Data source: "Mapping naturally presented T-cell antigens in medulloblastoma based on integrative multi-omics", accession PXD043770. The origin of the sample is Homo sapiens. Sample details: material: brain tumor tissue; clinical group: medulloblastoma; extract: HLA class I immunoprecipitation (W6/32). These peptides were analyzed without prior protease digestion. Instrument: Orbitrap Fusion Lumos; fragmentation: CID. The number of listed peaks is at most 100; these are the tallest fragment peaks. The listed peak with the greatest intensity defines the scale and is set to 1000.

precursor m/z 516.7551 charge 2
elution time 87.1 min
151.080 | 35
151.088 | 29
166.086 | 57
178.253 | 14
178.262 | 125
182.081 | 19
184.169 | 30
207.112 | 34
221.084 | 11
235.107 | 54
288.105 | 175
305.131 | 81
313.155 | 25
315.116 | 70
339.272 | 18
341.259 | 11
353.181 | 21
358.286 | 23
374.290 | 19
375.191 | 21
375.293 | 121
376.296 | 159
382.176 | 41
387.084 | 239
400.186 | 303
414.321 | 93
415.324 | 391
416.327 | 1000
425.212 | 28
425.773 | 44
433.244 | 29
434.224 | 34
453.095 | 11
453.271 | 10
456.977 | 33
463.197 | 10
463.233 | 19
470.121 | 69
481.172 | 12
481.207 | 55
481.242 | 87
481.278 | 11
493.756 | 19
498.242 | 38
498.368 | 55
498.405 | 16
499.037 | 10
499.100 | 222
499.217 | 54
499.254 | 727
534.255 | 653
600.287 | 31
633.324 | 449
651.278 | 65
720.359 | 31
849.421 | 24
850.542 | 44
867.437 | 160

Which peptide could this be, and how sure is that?
1. YEAGIVSFF (0.98)

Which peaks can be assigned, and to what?
499.254  y4
534.255  b5
633.324  b6
400.186  y3
481.242  y4-H2O
166.086  y1
235.107  internal SF
382.176  y3-H2O
207.112  internal SF-CO
720.359  b7
313.155  y2
849.421  b8-H2O

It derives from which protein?
E3 ubiquitin-protein ligase TRIM22 (TRIM22, Q8IYM9), residues 449 to 457; it is shared, with other genes numbering 1.

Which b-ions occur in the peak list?
b5, b6 and b7.

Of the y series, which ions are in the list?
y1, y2, y3 and y4.